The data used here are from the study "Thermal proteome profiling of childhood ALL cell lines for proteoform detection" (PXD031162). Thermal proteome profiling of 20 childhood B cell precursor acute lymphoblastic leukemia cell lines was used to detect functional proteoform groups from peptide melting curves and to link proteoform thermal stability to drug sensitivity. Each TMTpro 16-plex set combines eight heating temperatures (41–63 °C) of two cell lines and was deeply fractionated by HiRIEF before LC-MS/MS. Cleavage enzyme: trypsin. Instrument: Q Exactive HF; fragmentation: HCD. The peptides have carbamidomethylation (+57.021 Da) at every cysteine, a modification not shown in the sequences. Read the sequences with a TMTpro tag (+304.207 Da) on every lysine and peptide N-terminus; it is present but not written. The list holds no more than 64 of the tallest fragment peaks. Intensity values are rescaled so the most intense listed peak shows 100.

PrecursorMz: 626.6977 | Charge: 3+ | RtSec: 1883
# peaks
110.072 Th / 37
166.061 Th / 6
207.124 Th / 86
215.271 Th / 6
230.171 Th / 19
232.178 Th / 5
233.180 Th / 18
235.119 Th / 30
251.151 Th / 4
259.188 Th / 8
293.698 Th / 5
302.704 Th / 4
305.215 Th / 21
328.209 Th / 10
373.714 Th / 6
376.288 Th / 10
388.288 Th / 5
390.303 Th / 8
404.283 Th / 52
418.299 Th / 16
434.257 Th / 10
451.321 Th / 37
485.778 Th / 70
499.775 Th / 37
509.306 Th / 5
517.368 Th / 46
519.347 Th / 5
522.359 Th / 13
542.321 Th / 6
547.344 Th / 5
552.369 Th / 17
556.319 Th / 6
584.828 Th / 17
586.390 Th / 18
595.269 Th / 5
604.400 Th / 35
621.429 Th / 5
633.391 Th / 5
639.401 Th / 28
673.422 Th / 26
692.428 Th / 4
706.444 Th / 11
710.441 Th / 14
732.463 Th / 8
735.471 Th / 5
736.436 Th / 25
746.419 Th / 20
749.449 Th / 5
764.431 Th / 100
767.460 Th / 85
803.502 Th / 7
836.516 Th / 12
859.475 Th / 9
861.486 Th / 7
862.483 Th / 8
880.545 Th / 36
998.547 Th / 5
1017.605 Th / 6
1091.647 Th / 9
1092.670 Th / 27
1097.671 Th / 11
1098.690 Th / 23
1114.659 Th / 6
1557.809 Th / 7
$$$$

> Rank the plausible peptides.
1. VISCPHLGASTK (confidence 99%)

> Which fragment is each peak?
- 451.321: y1
- 552.369: y2
- 639.401: y3
- 710.441: y4
- 767.460: y5
- 880.545: y6
- 1017.605: y7
- 509.306: y7^2
- 1114.659: y8
- 404.283: b1
- 517.368: b2
- 604.400: b3
- 764.431: b4
- 861.486: b5
- 998.547: b6
- 499.775: b6^2
- 556.319: b7^2
- 584.828: b8^2
- 692.428: y4-H2O
- 749.449: y5-H2O
- 586.390: b3-H2O
- 746.419: b4-H2O
- 376.288: a1
- 736.436: a4
- 207.124: internal PH-CO
- 235.119: internal PH
- 251.151: internal HL
- 110.072: immonium H
- 305.215: whole tag

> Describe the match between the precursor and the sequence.
m/z (calc) = 626.6969; error = +1.2 ppm.

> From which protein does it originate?
D-3-phosphoglycerate dehydrogenase (PHGDH, O43175), residues 278 to 289.

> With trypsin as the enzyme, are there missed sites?
There are none.

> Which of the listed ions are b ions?
b1, b2, b3, b4, b5, b6, b7 and b8.